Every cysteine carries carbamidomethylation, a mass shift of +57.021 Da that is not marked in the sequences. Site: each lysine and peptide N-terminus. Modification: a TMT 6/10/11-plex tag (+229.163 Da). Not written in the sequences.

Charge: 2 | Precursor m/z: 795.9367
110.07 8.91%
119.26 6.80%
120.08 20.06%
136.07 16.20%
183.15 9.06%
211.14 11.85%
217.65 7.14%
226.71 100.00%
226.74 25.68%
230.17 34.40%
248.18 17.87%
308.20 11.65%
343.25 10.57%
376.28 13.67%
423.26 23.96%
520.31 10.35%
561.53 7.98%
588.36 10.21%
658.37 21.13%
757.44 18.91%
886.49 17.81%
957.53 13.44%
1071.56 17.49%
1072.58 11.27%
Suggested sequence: IWEVEANPPPLP
Conf.: confident
Modified residues: only the fixed ones
Molecular formula: C73[13C]4H116N15[15N]O20
Precursor error: -4.3 ppm
Intensity explained: 45%
Cleavages seen: 7 of 11
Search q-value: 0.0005
Organism: Arabidopsis thaliana
Termini: one end was not made by the enzyme
Interpreted peaks:
ion	m/z
y2-H2O	211.14
intact tag	230.17
y3-H2O	308.20
b1	343.25
y4	423.26
y5	520.31
b3	658.37
b4	757.44
b5	886.49
b6	957.53
b7	1071.56
b7 isotope	1072.58

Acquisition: Sample species: Arabidopsis thaliana. Experimental condition: material: whole seedlings. Peptides were generated by digestion with trypsin. Instrument: Q Exactive, HCD.